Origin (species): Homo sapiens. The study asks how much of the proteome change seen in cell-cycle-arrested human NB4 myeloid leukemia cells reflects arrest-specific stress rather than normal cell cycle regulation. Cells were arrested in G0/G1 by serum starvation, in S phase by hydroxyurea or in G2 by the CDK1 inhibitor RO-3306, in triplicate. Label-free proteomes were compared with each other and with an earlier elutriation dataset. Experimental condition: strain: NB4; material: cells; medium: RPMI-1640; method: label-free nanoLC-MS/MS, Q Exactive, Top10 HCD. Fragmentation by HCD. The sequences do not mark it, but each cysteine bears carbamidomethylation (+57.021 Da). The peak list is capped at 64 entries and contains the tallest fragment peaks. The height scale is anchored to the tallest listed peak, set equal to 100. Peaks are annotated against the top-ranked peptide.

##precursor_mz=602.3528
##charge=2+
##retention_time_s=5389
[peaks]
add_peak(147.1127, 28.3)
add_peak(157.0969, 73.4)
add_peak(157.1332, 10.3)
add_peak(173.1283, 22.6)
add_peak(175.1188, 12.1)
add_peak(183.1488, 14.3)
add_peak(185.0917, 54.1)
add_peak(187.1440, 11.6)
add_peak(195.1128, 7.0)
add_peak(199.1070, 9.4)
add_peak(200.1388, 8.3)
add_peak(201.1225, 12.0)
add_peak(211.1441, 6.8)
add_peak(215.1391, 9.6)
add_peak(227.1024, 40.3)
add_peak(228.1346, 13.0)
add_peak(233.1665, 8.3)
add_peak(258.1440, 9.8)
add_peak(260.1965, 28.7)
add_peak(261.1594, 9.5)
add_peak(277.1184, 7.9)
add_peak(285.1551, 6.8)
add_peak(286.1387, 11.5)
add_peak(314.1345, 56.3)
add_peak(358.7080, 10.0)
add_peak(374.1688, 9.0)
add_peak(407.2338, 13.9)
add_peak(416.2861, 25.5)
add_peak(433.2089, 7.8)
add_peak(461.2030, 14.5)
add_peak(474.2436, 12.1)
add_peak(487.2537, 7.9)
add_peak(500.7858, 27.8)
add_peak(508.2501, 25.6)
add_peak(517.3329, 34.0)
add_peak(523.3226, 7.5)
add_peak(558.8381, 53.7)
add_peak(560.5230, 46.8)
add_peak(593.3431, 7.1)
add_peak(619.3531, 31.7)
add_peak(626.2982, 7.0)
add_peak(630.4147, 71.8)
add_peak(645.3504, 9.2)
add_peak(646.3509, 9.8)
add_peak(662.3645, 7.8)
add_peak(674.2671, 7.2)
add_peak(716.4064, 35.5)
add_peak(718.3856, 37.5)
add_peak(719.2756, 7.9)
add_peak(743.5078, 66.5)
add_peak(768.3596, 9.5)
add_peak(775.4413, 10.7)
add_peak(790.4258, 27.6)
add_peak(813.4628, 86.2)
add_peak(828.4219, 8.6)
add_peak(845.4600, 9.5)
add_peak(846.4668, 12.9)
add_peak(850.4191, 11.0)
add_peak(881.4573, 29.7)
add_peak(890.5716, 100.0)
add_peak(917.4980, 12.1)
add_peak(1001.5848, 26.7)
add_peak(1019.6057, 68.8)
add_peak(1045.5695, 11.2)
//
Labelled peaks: 147.1127 is y1 +K, 260.1965 is y2 +L, 416.2861 is y4 +GV, 517.3329 is y5 +T, 630.4147 is y6 +L, 743.5078 is y7 +L, 890.5716 is y8 +F, 1019.6057 is y9 +E, 558.8381 is y10^2 +P, 185.0917 is b2 +SP, 314.1345 is b3 +E, 461.2030 is b4 +F, 157.0969 is a2, 286.1387 is a3, 433.2089 is a4, 593.3431 is prec-H2O^2, 187.1440 is internal LT-CO, 199.1070 is internal PE-CO, 215.1391 is internal LT, 227.1024 is internal PE, 233.1665 is internal FL-CO, 258.1440 is internal TGV, 261.1594 is internal FL, 277.1184 is internal EF, 374.1688 is internal PEF, 487.2537 is internal PEFL
Sequence: SPEFLLTGVLK
How sure: 0.99
Mods: none
Formula: C57H94N12O16
Calculated monoisotopic mass: 1202.6911 Da
Bond coverage: 9 of 10
Residues whose order the peaks leave open: G8-V9